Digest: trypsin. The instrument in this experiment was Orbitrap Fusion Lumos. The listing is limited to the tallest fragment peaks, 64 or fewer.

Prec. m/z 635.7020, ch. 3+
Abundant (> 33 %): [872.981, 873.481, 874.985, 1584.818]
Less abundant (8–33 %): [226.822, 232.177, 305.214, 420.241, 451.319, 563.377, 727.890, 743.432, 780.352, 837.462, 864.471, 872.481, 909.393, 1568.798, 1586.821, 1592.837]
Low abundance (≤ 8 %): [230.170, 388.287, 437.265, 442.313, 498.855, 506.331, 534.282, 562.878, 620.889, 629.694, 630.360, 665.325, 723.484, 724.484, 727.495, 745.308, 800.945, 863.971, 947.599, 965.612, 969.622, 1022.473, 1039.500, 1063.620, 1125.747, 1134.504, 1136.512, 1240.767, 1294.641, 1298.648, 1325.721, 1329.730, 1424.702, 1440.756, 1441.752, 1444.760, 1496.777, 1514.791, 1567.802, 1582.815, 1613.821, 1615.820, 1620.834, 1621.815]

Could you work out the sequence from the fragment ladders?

Precursor m/z 635.7020, charge 3+, neutral mass 1904.084 Da.

The y ladder begins at 19.018 (water plus a proton) and is read from the C-terminus:
y1 451.319: +432.301 = K(+304.21)
y? 1125.747: +674.428 = a gap of unknown composition
y? 1240.767: +115.020 = D
From the last y ion up to MH+: 664.32 = a gap of unknown composition

b series, reading in from the N-terminus, initial value a proton (1.007):
b1 420.241: +419.234 = D with the terminal +304.21
b2 534.282: +114.041 = N
b3 665.325: +131.043 = M
b4 780.352: +115.027 = D
b5 909.393: +129.041 = E
b6 1022.473: +113.080 = L/I
Step from the final b ion to the whole peptide (MH+ - H2O): 864.61 = a gap consistent with K(+304.21) + K(+304.21)

Given the precursor mass, the b ion at 1022.473 and the y ion at 451.319 break bonds that are 432.31 apart: K(+304.21)

It matches [TMTpro]-DNMDELK[TMTpro]K[TMTpro], which is 1904.086 Da by calculation. Telling L from I takes more than these masses.

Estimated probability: 0.99
Ions assigned:
- whole tag, 305.214
- b1, 420.241
- y2²⁺, 442.313
- y1, 451.319
- y3²⁺, 498.855
- b2, 534.282
- y4²⁺, 563.377
- y5²⁺, 620.889
- precursor-H2O³⁺, 629.694
- b3, 665.325
- b7²⁺, 727.890
- y7²⁺, 743.432
- b4, 780.352
- b5, 909.393
- b6, 1022.473
- y4, 1125.747
- y5, 1240.767